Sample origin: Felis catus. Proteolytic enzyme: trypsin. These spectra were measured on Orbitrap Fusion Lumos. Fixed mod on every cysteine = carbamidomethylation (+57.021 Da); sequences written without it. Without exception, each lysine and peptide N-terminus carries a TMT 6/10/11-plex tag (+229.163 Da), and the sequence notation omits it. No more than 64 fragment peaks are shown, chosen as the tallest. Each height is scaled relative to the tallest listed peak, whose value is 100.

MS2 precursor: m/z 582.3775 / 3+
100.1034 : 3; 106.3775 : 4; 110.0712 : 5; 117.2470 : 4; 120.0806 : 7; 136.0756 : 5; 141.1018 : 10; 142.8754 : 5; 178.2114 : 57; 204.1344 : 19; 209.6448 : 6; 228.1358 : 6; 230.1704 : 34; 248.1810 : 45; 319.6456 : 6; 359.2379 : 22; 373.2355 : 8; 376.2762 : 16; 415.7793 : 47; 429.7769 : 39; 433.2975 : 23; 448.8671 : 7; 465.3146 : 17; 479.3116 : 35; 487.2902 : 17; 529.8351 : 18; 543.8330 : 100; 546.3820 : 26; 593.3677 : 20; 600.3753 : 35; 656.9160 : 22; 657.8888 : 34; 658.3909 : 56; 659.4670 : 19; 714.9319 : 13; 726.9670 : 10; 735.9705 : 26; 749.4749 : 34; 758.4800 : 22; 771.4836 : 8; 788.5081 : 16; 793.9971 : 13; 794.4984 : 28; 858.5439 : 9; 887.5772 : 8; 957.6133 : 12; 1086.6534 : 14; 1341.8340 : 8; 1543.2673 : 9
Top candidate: EEQKIILGK
How sure: 98%
Modifications: only the fixed ones
Calculated monoisotopic mass: 1744.1067 Da
Precursor error: +2.3 ppm
From protein: Arginine and glutamate rich 1 (ARGLU1, A0ABI7WEN9)
Organism: Felis catus
Annotated peaks:
100.1034 : 3 ?; 106.3775 : 4 ?; 110.0712 : 5 ?; 117.2470 : 4 ?; 120.0806 : 7 ?; 136.0756 : 5 ?; 141.1018 : 10 ?; 142.8754 : 5 ?; 178.2114 : 57 ?; 204.1344 : 19 ?; 209.6448 : 6 ?; 228.1358 : 6 ?; 230.1704 : 34 whole tag; 248.1810 : 45 ?; 319.6456 : 6 ?; 359.2379 : 22 ?; 373.2355 : 8 ?; 376.2762 : 16 y1; 415.7793 : 47 ?; 429.7769 : 39 ?; 433.2975 : 23 y2; 448.8671 : 7 ?; 465.3146 : 17 ?; 479.3116 : 35 ?; 487.2902 : 17 b4++; 529.8351 : 18 ?; 543.8330 : 100 b5++; 546.3820 : 26 y3; 593.3677 : 20 ?; 600.3753 : 35 b6++; 656.9160 : 22 b7++; 657.8888 : 34 ?; 658.3909 : 56 ?; 659.4670 : 19 y4; 714.9319 : 13 ?; 726.9670 : 10 ?; 735.9705 : 26 ?; 749.4749 : 34 ?; 758.4800 : 22 ?; 771.4836 : 8 ?; 788.5081 : 16 ?; 793.9971 : 13 ?; 794.4984 : 28 ?; 858.5439 : 9 ?; 887.5772 : 8 ?; 957.6133 : 12 ?; 1086.6534 : 14 b5; 1341.8340 : 8 ?; 1543.2673 : 9 ?